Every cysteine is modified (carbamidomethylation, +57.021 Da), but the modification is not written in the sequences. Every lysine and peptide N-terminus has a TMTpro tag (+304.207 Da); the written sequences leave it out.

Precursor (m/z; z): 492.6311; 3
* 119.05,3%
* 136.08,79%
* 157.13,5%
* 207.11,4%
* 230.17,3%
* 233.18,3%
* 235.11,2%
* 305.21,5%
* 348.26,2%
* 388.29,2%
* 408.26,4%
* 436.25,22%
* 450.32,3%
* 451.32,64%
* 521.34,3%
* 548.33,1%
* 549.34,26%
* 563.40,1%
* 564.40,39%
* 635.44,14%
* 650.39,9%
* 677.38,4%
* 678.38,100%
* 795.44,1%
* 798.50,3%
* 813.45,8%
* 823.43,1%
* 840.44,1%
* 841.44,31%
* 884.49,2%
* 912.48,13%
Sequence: MLEYALK
Certainty: firm, 99%
PTMs: only the fixed ones; Precursor error: +0.0 ppm; Bonds covered: 6 of 6; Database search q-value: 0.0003; Observed mass: 1474.871 Da; Order not shown by the fragments: none
Identified fragments: 678.38 is b3; 136.08 is imm. Y; 451.32 is y1; 564.40 is y2; 841.44 is b4; 549.34 is b2; 436.25 is b1; 635.44 is y3; 912.48 is b5; 650.39 is a3; 813.45 is a4; 305.21 is intact tag; 207.11 is internal-YA-CO; 408.26 is a1; 798.50 is y4; 521.34 is a2; 235.11 is internal-YA; 884.49 is a5; 823.43 is b4-H2O

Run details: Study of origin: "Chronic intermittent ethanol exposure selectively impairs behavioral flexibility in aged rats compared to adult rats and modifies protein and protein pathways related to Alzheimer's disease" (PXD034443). Species sampled: Rattus norvegicus. Experimental condition: material: hippocampus; time: aged (70 weeks old at start); tmt mix: ethanol gavage and water gavage rats; fraction: 13. Proteins were digested with trypsin. Note that the instrument was Q Exactive HF.